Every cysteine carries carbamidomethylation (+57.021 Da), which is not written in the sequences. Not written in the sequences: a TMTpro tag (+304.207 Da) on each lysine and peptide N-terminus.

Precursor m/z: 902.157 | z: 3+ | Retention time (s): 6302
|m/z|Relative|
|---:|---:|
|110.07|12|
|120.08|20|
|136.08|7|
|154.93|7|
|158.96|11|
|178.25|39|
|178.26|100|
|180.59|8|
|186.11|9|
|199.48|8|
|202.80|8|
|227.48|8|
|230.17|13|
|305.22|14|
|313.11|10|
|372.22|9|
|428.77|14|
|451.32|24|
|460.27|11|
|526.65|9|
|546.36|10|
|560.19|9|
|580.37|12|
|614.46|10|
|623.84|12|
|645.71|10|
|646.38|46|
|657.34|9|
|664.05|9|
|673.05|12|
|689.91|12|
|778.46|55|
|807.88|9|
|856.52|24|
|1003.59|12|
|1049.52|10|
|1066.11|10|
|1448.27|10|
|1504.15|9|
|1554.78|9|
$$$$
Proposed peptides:
1. NLNPIFNESFAFDIPTEK - 90%
Modified residues: only the fixed ones; Monoisotopic mass: 2703.4405 Da; Bonds covered: 6 of 17; Protein match: Synaptotagmin-7 (Syt7, Q9R0N7); Position in protein: 328-345; Species: Mus musculus; Observed mass: 2703.449 Da; Residues whose order the peaks leave open: N1-N3, P4-I5, N7-I14, P15-T16
Fragment ions: 451.32 is y1+; 580.37 is y2+; 778.46 is y4+; 646.38 is b3+; 856.52 is b5+; 1003.59 is b6+; 120.08 is immonium F; 305.22 is tag ion

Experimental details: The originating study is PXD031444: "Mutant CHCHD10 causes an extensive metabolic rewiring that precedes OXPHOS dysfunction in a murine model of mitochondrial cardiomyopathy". Biological source: Mus musculus. Recorded for this sample: material: heart. The proteins had been digested by trypsin. Measured on Orbitrap Fusion Lumos (HCD).